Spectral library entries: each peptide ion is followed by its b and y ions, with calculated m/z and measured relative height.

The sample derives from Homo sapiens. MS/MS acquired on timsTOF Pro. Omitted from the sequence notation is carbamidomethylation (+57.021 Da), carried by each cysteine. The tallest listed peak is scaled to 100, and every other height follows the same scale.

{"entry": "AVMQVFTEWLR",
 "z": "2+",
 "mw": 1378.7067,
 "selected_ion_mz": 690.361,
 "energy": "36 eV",
 "peak_mz": [302.153, 430.212, 474.282, 529.280, 603.325, 704.373, 851.441, 950.509, 1078.568, 1092.518, 1209.609],
 "h": [91, 56, 61, 35, 46, 31, 100, 50, 45, 19, 49],
 "annotation": ["b_3+", "b_4+", "y_3+", "b_5+", "y_4+", "y_5+", "y_6+", "y_7+", "y_8+", "b_9+", "y_9+"]}

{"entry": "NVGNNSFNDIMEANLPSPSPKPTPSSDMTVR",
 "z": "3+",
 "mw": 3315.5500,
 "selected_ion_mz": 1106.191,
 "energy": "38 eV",
 "peak_mz": [385.183, 733.326, 847.369, 1075.480, 1206.521, 1292.623],
 "h": [63, 33, 83, 53, 62, 100],
 "annotation": ["b_4+", "b_7+", "b_8+", "b_10+", "b_11+", "y_24++"]}

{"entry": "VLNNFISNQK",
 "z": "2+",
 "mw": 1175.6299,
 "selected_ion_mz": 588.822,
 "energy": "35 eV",
 "peak_mz": [441.246, 476.246, 736.399, 850.442, 964.485],
 "h": [79, 57, 60, 100, 96],
 "annotation": ["b_4+", "y_4+", "y_6+", "y_7+", "y_8+"]}

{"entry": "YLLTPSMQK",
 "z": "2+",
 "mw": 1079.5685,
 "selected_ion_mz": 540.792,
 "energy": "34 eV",
 "peak_mz": [277.155, 406.212, 491.286, 493.244, 590.297, 691.344, 804.428, 806.412, 917.512],
 "h": [59, 61, 35, 17, 58, 100, 30, 29, 40],
 "annotation": ["b_2+", "y_3+", "b_4+", "y_4+", "y_5+", "y_6+", "y_7+", "b_7+", "y_8+"]}

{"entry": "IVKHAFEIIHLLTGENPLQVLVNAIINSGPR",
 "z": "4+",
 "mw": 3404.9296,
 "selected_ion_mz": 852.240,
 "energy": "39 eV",
 "peak_mz": [469.777, 643.352, 707.932, 756.436, 827.473, 851.488, 908.509, 941.516, 1040.585],
 "h": [79, 12, 22, 54, 74, 100, 66, 93, 55],
 "annotation": ["b_8++", "y_6+", "b_12++", "y_7+", "y_8+", "b_15++", "b_16++", "y_9+", "y_10+"]}